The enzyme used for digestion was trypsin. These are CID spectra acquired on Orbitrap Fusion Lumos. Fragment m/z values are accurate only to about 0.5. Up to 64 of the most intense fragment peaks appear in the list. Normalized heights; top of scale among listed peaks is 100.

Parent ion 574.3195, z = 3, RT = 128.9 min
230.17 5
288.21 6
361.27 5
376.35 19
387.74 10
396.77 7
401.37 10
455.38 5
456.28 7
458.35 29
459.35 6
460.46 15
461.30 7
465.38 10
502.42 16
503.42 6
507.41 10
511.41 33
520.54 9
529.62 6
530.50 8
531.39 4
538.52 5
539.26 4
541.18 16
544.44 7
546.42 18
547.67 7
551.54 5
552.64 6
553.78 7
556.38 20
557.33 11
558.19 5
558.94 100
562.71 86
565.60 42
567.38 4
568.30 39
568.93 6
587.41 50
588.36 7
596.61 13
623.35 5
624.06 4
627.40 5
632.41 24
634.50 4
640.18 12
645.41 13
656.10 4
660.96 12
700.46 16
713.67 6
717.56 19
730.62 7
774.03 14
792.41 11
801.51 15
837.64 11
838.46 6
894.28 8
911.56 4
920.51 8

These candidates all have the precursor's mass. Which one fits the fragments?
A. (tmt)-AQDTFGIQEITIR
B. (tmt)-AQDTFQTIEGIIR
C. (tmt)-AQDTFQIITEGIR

B
Looking at matched b and y ions, we get 7 for A, 12 for B and 9 for C.

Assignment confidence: firm
Assigned peaks: 288.21 y2, 401.37 y3 or y7^2, 458.35 y4, 459.35 y4 isotope, 465.38 y8^2, 502.42 b7-H2O^2, 511.41 b7^2, 544.44 b3, 558.94 b8-H2O^2, 587.41 y5, 588.36 y5 isotope, 623.35 b9-H2O^2, 627.40 b4-H2O, 632.41 b9^2, 645.41 b4, 660.96 b10^2, 700.46 y6, 717.56 b11^2, 774.03 b12^2, 792.41 b5, 801.51 y7, 911.56 y8-H2O, 920.51 b6